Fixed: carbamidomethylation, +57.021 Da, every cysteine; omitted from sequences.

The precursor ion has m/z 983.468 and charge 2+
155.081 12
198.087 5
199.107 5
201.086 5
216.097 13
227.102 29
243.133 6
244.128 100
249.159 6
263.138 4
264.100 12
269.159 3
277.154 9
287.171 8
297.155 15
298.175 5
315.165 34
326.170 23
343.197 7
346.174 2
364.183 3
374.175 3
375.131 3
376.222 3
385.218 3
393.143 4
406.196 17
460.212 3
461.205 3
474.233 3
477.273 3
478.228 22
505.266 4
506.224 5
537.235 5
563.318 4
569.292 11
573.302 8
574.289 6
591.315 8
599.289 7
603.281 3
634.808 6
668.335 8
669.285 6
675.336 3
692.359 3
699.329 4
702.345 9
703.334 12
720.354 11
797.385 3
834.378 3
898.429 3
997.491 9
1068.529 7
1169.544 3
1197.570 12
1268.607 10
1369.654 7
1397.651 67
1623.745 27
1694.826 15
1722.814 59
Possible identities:
- LDRPADETVAEAEPEVPGA: highly likely
Modified residues: none | Calculated monoisotopic mass: 1964.9327 Da | Matched intensity: 61% | Protein: Small ribosomal subunit protein eS1 (LOC104215757, A0A1U7VGD7) | Neutral mass: 1964.921 Da | Residues the ladder does not order: L1-R3, P4-D6, E7-T8, P14-E15, P17-A19
Labelled peaks: 244.13 y3 | 343.20 y4 | 569.29 y6 | 385.22 b3 | 668.34 b6 | 898.43 b8 | 997.49 b9 | 1068.53 b10 | 1197.57 b11 | 599.29 b11²⁺ | 1268.61 b12 | 634.81 b12²⁺ | 1397.65 b13 | 699.33 b13²⁺ | 1623.75 b15 | 1722.81 b16 | 1369.65 a13 | 1694.83 a16 | 155.08 int PG | 199.11 int EP-CO | 201.09 int AE | 227.10 int EP | 326.17 int PEV

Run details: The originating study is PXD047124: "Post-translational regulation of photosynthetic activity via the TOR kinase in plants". The specimen is from Nicotiana benthamiana. Sample conditions: material: leaf; treatment: AZD-8055 (TOR inhibitor); dose: 10 µM. Cleavage enzyme: trypsin. MS2 spectra: HCD, acquired on Q Exactive.